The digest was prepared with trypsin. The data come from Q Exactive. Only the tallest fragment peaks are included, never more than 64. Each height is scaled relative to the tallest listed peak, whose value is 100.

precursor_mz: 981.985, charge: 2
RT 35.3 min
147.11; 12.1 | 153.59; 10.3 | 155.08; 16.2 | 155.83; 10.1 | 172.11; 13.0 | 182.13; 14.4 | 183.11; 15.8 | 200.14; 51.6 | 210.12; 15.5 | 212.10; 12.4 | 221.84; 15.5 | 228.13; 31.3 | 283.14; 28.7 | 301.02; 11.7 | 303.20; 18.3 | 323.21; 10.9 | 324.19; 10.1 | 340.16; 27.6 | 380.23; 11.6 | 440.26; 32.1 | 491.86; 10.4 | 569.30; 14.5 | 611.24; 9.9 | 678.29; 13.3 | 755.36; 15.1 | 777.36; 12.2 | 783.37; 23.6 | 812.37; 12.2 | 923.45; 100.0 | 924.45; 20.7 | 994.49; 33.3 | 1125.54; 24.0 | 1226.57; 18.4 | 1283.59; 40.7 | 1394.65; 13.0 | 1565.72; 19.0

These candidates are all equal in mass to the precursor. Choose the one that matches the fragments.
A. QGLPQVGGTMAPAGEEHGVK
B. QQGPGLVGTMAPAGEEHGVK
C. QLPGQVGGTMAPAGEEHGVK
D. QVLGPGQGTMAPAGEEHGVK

Selected: D, QVLGPGQGTMAPAGEEHGVK. Ion matches (b and y): 11 for A, 11 for B, 11 for C and 14 for D.

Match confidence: 99%
Matched peaks: {"y9": 923.45, "a2": 200.14, "y13": 1283.59, "y10": 994.49, "y4": 440.26, "b2": 228.13, "int(PGQ)": 283.14, "int(GPGQ)": 340.16, "y11": 1125.54, "y16++": 783.37, "y16": 1565.72, "y12": 1226.57, "y3": 303.20, "int(GP)": 155.08, "b2-H2O": 210.12, "y7": 755.36, "y5": 569.30, "b15": 1394.65, "int(GPG)": 212.10, "y1": 147.11, "b4-H2O": 380.23, "b3-H2O": 323.21, "b3-NH3": 324.19}